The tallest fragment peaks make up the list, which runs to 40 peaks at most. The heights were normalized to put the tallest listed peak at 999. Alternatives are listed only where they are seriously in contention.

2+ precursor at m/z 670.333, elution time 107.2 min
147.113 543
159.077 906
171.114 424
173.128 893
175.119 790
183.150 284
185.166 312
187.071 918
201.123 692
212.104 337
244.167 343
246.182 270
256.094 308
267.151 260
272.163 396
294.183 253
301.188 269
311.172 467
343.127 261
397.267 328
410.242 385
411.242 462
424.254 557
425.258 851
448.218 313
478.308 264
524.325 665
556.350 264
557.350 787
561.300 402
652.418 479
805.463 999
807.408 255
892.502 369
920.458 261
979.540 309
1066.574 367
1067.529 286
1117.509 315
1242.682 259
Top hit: DASSSSPVMLAFK [confident, 99%]
Chemical formula: C58H94N14O20S
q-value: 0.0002
Protein: Translin-associated protein X (Tsnax, Q9JHB5)
Position in protein: 28-40
Organism: Rattus norvegicus
Order taken from the database: D1-A2, P7-M9, L10-A11
Peaks accounted for: 805.463 -> y_7, 187.071 -> b_2, 159.077 -> a_2, 147.113 -> y_1, 892.502 -> y_8, 1066.574 -> y_10, 979.540 -> y_9, 256.094 -> b_3-H2O, 478.308 -> y_4, 343.127 -> b_4-H2O, 294.183 -> y_2

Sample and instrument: Taxonomy: Rattus norvegicus. Sample conditions: strain: Sprague-Dawley; material: liver; treatment: none (standard diet alone); dose: 0 mg/kg body weight; medium: standard diet; time: 12 weeks. The protein sample was treated with trypsin for digestion. Fragmentation was carried out by HCD, with Q Exactive as the instrument.